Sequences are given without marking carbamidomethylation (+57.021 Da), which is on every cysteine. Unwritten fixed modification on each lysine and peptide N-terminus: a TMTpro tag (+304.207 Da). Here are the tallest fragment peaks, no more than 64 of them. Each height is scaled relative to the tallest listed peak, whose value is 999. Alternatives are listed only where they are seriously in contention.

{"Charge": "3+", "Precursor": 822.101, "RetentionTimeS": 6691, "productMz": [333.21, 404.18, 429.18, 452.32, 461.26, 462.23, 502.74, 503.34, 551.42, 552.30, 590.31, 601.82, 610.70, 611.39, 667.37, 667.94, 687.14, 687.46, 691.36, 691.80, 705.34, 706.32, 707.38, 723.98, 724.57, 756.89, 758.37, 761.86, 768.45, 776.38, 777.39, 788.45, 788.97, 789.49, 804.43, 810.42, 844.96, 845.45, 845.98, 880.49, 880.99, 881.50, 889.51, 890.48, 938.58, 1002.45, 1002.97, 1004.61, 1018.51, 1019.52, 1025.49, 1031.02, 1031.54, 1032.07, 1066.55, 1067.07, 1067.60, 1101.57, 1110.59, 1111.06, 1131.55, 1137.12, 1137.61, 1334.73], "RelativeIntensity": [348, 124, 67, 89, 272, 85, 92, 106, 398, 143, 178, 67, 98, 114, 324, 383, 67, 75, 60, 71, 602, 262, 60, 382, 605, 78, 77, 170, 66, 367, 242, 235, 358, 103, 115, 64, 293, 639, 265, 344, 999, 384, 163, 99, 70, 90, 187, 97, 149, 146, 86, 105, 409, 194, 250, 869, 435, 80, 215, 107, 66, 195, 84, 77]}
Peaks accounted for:
| m/z | ion |
|---|---|
| 333.21 | y3 +SAR |
| 404.18 | y4 +A |
| 461.26 | y5 +G |
| 590.31 | y6 +E |
| 705.34 | y7 +D |
| 776.38 | y8 +A |
| 889.51 | y9 +L |
| 1018.51 | y10 +E |
| 1131.55 | y11 +L |
| 452.32 | b1 +F |
| 551.42 | b2 +V |
| 1004.61 | b7 |
| 667.37 | b10 2+ +TDL |
| 723.98 | b11 2+ +L |
| 788.45 | b12 2+ +E |
| 845.45 | b13 2+ +L |
| 1002.97 | b16 2+ +ADE |
| 1031.02 | b17 2+ +G |
| 1066.55 | b18 2+ +A |
| 758.37 | y8-H2O |
| 687.46 | b4-H2O |
| 880.49 | y17 2+ or b14 2+ |
| 462.23 | y5 isotope |
| 552.30 | b2 isotope |
| 706.32 | y7 isotope |
| 890.48 | y9 isotope |
Ranked matches: {"FVPGEAVTDLLELADEGASAR": "99%"}
Chemical formula: C102[13C]7H175N25[15N]2O37; Bond coverage: 12 of 20; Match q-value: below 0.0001; Taxon: Streptomyces formicae; Order not shown by the fragments: P3-V7, T8-L10, S19-R21

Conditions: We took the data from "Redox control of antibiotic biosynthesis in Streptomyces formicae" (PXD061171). The sample comes from Streptomyces formicae. Experimental condition: material: whole-cell biomass; medium: SFM agar; time: 5 days growth. Peptides were generated by digestion with trypsin. The fragmentation method was CID, and the measurements were made on Orbitrap Eclipse. Fragment m/z values are accurate only to about 0.5.